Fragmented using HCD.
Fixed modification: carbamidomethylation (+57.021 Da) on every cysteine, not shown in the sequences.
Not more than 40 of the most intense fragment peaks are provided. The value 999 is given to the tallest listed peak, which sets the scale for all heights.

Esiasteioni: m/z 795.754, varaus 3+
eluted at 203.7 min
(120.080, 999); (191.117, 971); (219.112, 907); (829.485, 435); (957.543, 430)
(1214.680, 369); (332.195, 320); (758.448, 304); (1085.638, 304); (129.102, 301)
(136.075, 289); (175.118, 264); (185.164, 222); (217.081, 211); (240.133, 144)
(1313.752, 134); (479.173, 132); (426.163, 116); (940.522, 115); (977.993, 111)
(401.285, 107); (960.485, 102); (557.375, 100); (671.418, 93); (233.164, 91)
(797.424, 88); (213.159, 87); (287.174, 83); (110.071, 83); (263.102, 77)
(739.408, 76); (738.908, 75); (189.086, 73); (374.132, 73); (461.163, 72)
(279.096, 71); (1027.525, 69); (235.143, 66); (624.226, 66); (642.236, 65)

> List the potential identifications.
{"AFIVSEFDYVEKQASNGVLIR": "99%"}

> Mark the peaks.
* 120.08 = F immonium
* 136.08 = Y immonium
* 175.12 = y1
* 185.16 = internal IV-CO
* 189.09 = internal SE-CO
* 191.12 = a2
* 213.16 = internal IV
* 217.08 = internal SE
* 219.11 = b2
* 263.10 = internal FD
* 279.10 = internal DY
* 332.20 = b3
* 401.29 = y3
* 426.16 = internal FDY
* 479.17 = internal SEFD
* 557.38 = y5
* 671.42 = y6
* 738.91 = y13(2+)
* 739.41 = y13(2+) M+1
* 758.45 = y7
* 829.49 = y8
* 940.52 = y9-NH3
* 957.54 = y9
* 977.99 = y17(2+)
* 1027.53 = y18(2+)
* 1085.64 = y10
* 1214.68 = y11
* 1313.75 = y12

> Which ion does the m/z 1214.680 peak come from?
The peak at m/z 1214.680 comes from y11, that is, the last 11 residues (EKQASNGVLIR), charge 1+.

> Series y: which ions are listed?
y1, y3, y5, y6, y7, y8, y9, y10, y11, y12, y13, y17 and y18.

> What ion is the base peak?
The ion observed at m/z 120.080 is F immonium. It represents the immonium ion of phenylalanine.